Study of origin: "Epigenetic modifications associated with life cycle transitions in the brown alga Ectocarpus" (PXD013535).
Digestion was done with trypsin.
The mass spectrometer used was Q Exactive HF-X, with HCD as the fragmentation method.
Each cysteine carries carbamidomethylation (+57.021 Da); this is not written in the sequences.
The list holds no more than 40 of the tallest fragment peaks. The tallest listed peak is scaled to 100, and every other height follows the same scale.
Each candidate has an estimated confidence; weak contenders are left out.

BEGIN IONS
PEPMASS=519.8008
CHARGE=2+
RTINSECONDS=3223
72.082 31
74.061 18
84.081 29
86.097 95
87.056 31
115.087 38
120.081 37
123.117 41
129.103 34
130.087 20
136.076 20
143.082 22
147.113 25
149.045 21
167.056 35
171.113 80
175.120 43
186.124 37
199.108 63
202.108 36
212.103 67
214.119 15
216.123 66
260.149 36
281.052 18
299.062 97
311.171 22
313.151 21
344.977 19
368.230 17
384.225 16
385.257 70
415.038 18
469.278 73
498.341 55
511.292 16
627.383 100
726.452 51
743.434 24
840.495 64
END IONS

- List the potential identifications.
  TPNVEIPLR (0.99)

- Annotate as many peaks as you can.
  V immonium = 72.082, a1+ = 74.061, L/I immonium = 86.097, N immonium = 87.056, a2+ = 171.113, y1+ = 175.120, int NV-CO = 186.124, b2+ = 199.108, int PN = 212.103, int NV = 214.119, int PNV = 311.171, b3+ = 313.151, y3-NH3+ = 368.230, y3+ = 385.257, y8++ = 469.278, y4+ = 498.341, precursor-NH3++ = 511.292, y5+ = 627.383, y6+ = 726.452, y7+ = 840.495

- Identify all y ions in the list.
  y1, y3, y4, y5, y6, y7 and y8.